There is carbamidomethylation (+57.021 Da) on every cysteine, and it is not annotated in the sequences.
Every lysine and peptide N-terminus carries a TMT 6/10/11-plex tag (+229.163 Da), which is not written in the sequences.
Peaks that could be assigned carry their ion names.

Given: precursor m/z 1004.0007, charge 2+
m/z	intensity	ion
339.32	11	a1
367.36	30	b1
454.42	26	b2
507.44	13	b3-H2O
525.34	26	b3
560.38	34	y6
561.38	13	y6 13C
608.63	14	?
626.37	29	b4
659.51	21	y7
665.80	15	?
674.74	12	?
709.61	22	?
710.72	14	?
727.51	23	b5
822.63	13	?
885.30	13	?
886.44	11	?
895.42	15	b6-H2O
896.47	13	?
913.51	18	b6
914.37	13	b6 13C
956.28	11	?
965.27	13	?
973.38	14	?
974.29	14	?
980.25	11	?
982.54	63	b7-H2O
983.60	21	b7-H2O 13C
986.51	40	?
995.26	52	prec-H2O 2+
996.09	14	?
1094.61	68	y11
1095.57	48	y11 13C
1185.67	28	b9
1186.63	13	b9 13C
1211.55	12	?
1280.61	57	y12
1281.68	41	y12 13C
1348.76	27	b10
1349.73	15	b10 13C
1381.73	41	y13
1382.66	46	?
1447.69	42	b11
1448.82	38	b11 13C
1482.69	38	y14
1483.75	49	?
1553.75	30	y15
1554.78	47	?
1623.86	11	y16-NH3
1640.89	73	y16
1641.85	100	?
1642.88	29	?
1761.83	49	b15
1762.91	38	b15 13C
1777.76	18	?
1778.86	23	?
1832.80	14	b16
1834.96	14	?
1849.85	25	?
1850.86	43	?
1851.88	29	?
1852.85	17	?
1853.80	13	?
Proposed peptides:
#1 HSATTWSGQYVGGAEAR	secure, 99%
Molecular formula: C84[13C]4H132N25[15N]O28
Monoisotopic mass: 2005.9809 Da
Precursor mass error: +3.0 ppm
Bonds covered: 11 of 16
Protein: Streptavidin (P22629)
Taxon: Streptomyces avidinii
Precursor neutral mass: 2005.987 Da
Specificity: one end was not made by the enzyme
Order not shown by the fragments: S7-Q9, G12-E15

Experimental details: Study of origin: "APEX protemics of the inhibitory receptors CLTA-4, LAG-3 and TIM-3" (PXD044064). Biological source: Mus musculus. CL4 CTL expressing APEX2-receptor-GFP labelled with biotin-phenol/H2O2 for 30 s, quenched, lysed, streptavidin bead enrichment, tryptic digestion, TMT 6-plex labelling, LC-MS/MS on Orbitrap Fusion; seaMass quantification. The proteins underwent trypsin digestion. Setup: Orbitrap Fusion, CID. Fragment masses are of low resolution, good to about 0.5 m/z.